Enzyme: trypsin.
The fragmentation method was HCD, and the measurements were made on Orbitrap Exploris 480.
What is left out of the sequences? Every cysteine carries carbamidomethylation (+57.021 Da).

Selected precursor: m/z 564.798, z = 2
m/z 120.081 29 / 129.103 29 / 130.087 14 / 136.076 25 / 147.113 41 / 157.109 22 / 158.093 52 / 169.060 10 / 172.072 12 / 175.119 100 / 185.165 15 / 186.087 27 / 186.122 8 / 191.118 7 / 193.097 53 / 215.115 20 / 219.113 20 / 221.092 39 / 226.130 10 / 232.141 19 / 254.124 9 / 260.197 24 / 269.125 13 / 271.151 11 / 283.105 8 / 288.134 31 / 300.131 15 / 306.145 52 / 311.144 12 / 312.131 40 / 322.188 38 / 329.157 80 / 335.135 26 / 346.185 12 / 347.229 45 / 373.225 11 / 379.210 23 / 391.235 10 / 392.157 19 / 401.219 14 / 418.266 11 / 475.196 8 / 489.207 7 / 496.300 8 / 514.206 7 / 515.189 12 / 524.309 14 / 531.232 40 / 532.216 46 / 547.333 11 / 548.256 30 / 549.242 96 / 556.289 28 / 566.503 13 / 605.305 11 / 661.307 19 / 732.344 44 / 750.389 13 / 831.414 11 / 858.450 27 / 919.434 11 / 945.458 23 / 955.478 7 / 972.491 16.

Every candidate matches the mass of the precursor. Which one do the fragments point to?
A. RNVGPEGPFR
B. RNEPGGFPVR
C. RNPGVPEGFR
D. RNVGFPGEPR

C, sequence RNPGVPEGFR.

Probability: 99%
Ions assigned: [(120.081, "immonium F"), (157.109, "y1-H2O"), (158.093, "y1-NH3"), (175.119, "y1"), (254.124, "b2-NH3"), (269.125, "internal NPG"), (271.151, "b2"), (322.188, "y2"), (379.210, "y3"), (556.289, "precursor-NH3^2"), (605.305, "y5"), (750.389, "b7"), (858.450, "y8"), (972.491, "y9")]